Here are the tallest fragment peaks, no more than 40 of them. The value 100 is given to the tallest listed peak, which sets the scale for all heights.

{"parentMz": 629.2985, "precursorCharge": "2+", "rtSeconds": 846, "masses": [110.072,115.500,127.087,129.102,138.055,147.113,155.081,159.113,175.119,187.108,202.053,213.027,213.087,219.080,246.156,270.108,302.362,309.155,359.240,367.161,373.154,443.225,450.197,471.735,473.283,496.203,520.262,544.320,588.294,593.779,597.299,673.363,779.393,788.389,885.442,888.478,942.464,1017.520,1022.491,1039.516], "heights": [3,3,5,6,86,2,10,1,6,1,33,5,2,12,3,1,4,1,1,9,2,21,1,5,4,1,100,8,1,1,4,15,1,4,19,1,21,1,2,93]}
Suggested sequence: AM(+15.99)PGPDEANIAR
P(correct): 99%
Molecular formula: C51H84N16O19S; Calculated mass: 1256.5819 Da; Error: +0.4 ppm; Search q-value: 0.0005; Measured neutral mass: 1256.582 Da
Annotated peaks:
y10(2+): 520.262
y10: 1039.516
y8(2+): 443.225
y9: 942.464
y8: 885.442
y6: 673.363
b2: 219.080
b2-64: 155.081
int PGPD: 367.161
y5: 544.320
y1: 175.119
y9(2+): 471.735
y7: 788.389
prec-64(2+): 597.299
y4: 473.283
y2: 246.156
b4: 373.154
y10-17: 1022.491
int PD: 213.087
int GPD: 270.108
y3: 359.240
int PGPDE: 496.203
y11(2+): 593.779
b4-64: 309.155

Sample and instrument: The sample analysed here came from Legionella pneumophila. The protease used was trypsin. The spectra come from Q Exactive, and fragmentation was by HCD.